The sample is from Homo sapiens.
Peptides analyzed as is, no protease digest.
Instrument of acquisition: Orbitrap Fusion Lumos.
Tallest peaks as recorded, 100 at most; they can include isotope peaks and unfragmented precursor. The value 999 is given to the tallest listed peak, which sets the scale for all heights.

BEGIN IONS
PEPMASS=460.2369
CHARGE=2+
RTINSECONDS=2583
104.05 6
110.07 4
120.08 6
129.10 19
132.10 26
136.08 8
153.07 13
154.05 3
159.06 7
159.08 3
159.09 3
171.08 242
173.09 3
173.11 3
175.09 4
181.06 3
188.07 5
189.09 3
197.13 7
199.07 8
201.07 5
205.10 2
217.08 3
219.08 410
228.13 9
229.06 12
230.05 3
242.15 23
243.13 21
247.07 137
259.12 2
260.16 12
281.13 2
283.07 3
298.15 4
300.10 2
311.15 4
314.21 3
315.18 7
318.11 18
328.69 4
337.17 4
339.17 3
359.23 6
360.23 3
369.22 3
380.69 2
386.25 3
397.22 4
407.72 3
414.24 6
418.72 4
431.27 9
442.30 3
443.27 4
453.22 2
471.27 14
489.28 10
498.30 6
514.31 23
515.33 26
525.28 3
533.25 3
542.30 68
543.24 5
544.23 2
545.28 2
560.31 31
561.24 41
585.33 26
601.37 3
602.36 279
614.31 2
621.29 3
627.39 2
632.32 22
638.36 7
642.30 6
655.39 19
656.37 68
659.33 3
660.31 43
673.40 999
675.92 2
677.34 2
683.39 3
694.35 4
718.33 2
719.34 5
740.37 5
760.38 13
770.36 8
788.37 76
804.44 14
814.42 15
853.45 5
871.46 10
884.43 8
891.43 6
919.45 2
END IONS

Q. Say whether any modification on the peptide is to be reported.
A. None.

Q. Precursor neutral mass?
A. Neutral mass: 918.459 Da; formula: (m/z − 1.00728) × 2.

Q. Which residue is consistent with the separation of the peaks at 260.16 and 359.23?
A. The residue matching the gap of 99.07 is valine (V), residue mass 99.07.

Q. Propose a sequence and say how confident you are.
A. DMASRVQL, 0.99

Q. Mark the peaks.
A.
mz,ion
104.05,M immonium
132.10,y1
159.08,internal AS
219.08,a2
228.13,internal VQ
229.06,b2-H2O
242.15,y2-H2O
243.13,y2-NH3
247.07,b2
260.16,y2
281.13,b5++
300.10,b3-H2O
315.18,internal ASR
318.11,b3
328.69,y6-NH3++
359.23,y3
360.23,y3 isotope
414.24,internal ASRV
471.27,internal SRVQ
498.30,y4-NH3
515.33,y4
533.25,a5
543.24,b5-H2O
561.24,b5
585.33,y5-NH3
602.36,y5
632.32,a6
642.30,b6-H2O
655.39,y6-H2O
656.37,y6-NH3
660.31,b6
673.40,y6
760.38,a7
770.36,b7-H2O
788.37,b7
804.44,y7

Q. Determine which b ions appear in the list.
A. b2, b3, b5, b6 and b7.

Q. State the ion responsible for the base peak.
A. The m/z 673.40 peak is y6, meaning the last 6 residues (ASRVQL), charge 1+.

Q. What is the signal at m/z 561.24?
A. m/z 561.24: b5, the first 5 residues (DMASR), charge 1+.